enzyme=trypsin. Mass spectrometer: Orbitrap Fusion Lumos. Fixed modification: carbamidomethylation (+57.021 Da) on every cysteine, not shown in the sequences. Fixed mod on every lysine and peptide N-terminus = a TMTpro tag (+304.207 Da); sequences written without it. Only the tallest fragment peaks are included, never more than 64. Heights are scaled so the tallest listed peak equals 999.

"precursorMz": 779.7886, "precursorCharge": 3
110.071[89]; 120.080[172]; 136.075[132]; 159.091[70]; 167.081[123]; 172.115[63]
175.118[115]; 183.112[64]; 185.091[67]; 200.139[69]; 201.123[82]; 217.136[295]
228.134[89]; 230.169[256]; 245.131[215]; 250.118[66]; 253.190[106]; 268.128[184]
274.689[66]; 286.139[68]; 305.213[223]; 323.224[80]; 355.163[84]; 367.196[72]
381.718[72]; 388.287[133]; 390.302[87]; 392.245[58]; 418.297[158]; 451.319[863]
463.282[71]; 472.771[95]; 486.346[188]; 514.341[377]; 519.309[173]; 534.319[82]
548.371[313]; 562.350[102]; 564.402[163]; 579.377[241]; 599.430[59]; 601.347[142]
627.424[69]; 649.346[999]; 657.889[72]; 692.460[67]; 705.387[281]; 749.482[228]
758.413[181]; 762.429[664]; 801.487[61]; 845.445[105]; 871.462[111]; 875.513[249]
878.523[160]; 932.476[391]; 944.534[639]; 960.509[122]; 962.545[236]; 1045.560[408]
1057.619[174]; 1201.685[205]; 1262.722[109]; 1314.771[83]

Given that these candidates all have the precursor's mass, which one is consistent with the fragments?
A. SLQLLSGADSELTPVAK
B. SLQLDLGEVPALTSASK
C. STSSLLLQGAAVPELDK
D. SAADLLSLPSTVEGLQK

Option: D; peptide: SAADLLSLPSTVEGLQK. Matched b and y ions stand at 2 for A, 2 for B, 3 for C and 13 for D.

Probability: 0.99
Peaks accounted for:
167.081: PS-H2O internal
183.112: LS-H2O internal
185.091: PS internal
201.123: LS internal
268.128: PST-H2O internal
286.139: PST internal
305.213: cleaved tag
392.245: b(1)+
451.319: y(1)+
463.282: b(2)+
534.319: b(3)+
562.350: y(2)-NH3+
579.377: y(2)+
649.346: b(4)+
692.460: y(3)+
749.482: y(4)+
762.429: b(5)+
875.513: b(6)+
878.523: y(5)+
944.534: b(7)-H2O+
962.545: b(7)+
1057.619: b(8)-H2O+
1262.722: y(9)+